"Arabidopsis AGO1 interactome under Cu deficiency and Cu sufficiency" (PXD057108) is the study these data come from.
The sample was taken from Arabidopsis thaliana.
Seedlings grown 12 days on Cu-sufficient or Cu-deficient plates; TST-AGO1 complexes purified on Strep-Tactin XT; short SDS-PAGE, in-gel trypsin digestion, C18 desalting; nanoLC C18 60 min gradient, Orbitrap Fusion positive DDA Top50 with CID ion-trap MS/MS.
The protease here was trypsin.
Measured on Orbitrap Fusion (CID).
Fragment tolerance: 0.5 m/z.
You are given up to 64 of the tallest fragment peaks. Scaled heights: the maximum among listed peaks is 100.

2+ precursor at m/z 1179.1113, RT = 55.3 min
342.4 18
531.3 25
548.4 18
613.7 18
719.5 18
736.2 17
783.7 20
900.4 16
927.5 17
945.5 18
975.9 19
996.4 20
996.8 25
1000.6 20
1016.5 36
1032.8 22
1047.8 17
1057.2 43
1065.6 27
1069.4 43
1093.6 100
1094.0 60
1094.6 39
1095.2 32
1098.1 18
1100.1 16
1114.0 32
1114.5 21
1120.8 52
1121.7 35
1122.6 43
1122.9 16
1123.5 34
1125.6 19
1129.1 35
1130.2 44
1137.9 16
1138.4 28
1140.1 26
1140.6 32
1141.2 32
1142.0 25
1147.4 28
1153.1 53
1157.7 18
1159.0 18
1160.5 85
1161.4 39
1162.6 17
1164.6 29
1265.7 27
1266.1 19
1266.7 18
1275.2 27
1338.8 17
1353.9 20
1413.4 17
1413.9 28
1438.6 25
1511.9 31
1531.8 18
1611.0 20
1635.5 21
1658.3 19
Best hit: TSDDTGAVVVFTAPPGFKPPEPK (prob. 90%)
Formula: C108H165N25O34
Calculated mass: 2356.1951 Da
Mass error: +5.5 ppm
Explained intensity: 17%
Cleavages seen: 8 of 22
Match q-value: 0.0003
Precursor neutral mass: 2356.208 Da
Ions assigned:
342.4 18 unknown
531.3 25 unknown
548.4 18 unknown
613.7 18 unknown
719.5 18 unknown
736.2 17 unknown
783.7 20 unknown
900.4 16 unknown
927.5 17 b10-H2O
945.5 18 b10
975.9 19 unknown
996.4 20 unknown
996.8 25 y9
1000.6 20 unknown
1016.5 36 unknown
1032.8 22 unknown
1047.8 17 unknown
1057.2 43 unknown
1065.6 27 unknown
1069.4 43 unknown
1093.6 100 y10
1094.0 60 unknown
1094.6 39 unknown
1095.2 32 unknown
1098.1 18 unknown
1100.1 16 unknown
1114.0 32 unknown
1114.5 21 unknown
1120.8 52 unknown
1121.7 35 unknown
1122.6 43 unknown
1122.9 16 unknown
1123.5 34 unknown
1125.6 19 unknown
1129.1 35 y22++
1130.2 44 unknown
1137.9 16 unknown
1138.4 28 unknown
1140.1 26 unknown
1140.6 32 unknown
1141.2 32 unknown
1142.0 25 unknown
1147.4 28 unknown
1153.1 53 unknown
1157.7 18 unknown
1159.0 18 unknown
1160.5 85 unknown
1161.4 39 unknown
1162.6 17 unknown
1164.6 29 y11
1265.7 27 y12
1266.1 19 unknown
1266.7 18 unknown
1275.2 27 unknown
1338.8 17 unknown
1353.9 20 unknown
1413.4 17 unknown
1413.9 28 unknown
1438.6 25 unknown
1511.9 31 y14
1531.8 18 unknown
1611.0 20 y15
1635.5 21 unknown
1658.3 19 unknown